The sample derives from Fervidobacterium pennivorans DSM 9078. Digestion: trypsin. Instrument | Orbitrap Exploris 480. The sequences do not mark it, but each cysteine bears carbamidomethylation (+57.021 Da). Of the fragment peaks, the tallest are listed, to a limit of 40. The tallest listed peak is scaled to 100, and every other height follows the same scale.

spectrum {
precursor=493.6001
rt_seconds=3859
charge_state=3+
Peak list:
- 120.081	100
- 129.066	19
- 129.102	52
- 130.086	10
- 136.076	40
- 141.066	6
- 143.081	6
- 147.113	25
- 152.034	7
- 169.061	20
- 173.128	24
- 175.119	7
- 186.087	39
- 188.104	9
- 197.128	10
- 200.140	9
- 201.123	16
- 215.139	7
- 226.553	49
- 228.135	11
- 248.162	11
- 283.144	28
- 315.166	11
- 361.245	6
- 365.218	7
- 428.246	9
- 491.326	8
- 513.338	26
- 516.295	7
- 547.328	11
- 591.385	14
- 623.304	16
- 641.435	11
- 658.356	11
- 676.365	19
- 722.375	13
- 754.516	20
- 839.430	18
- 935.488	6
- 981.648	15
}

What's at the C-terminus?
The residue is lysine (K).

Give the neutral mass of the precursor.
The m/z less the proton mass (1.00728), all multiplied by 3, is 1477.778 Da.

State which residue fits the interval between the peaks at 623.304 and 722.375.
Taking the difference yields 99.071, in agreement with valine (V), residue mass 99.068.

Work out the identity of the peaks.
147.113: y1 +K, 365.218: y3 +FA, 623.304: y5 +EE, 722.375: y6 +V, 935.488: y8 +NV, 658.356: b6, 129.102: y1-H2O, 130.086: y1-NH3, 200.140: y2-H2O, 201.123: y2-NH3, 188.104: a2, 120.081: imm(F)

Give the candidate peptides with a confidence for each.
  NTSLKNVVEEFAK (99%)
Probably mixed in: GQISINIIKPGIVK (3+), giving 186.087: b2, 513.338: y5, 641.435: y6, 754.516: y7, 981.648: y9